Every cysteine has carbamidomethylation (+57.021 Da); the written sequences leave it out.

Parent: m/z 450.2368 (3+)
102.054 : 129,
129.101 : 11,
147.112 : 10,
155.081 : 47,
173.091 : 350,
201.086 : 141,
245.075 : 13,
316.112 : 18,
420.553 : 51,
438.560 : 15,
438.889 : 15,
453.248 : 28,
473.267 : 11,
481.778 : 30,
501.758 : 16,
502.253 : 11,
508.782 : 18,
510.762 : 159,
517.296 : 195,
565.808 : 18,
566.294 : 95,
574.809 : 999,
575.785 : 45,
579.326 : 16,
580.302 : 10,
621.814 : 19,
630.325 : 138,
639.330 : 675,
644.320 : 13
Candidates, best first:
1. AEDAQRVFREK 99%
Chemical formula: C57H93N19O19; Theoretical neutral mass: 1347.6895 Da; Mass error: -0.7 ppm; Share of listed intensity explained: 87%; Backbone bonds with an ion: 6 of 10; Protein: Protein XRP2 (RP2, O75695); Residues: 274-284; Measured neutral mass: 1347.689 Da; Order taken from the database: Q5-V7, F8-E10
What each peak is: y1 = 147.112; y4 = 579.326; y7^2+ = 481.778; y8^2+ = 517.296; y9^2+ = 574.809; y10^2+ = 639.330; b2 = 201.086; b3 = 316.112; y1-H2O = 129.101; y7-NH3^2+ = 473.267; y8-NH3^2+ = 508.782; y9-H2O^2+ = 565.808; y9-NH3^2+ = 566.294; y10-H2O^2+ = 630.325; a2 = 173.091; int. ED = 245.075; immonium E = 102.054

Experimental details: Derived from Homo sapiens. Digestion was done with trypsin. The spectra were recorded with HCD fragmentation.